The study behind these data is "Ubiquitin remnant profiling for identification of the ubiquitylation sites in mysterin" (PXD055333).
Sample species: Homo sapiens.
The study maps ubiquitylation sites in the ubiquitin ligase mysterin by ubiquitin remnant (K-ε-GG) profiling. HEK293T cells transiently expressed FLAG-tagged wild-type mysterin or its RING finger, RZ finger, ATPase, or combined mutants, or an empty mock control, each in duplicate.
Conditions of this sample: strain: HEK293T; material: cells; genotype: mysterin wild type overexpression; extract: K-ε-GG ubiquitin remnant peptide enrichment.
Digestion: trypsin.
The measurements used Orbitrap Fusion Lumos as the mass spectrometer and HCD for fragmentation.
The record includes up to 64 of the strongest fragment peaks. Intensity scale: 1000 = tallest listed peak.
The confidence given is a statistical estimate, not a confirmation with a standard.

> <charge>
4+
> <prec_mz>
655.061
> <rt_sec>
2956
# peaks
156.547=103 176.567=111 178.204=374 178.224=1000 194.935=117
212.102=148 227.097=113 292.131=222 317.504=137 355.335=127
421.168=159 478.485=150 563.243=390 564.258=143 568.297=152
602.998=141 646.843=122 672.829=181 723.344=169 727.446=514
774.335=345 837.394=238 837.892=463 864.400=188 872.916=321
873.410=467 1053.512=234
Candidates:
  YQEAAPNVANNTGPHAASC(cam)FGAK(gg)K | 0.80
  YQEAAPNVANNTGPHAASC(cam)FGAKK(gg) | 0.10
The doubt is over which residue is modified.
Protein: Catenin delta-1 (CTNND1, O60716) | Position in protein: 600-623 | Measured neutral mass: 2616.215 Da
Fragment ions (first sequence): internal PN (212.10) | b2 (292.13) | b3 (421.17) | b5 (563.24) | y12++ (672.83) | y13++ (723.34) | b7 (774.34) | y15++ (837.39) | y15++ isotope (837.89) | y16-NH3++ (864.40) | y16++ (872.92) | b8 (873.41) | y9 (1053.51)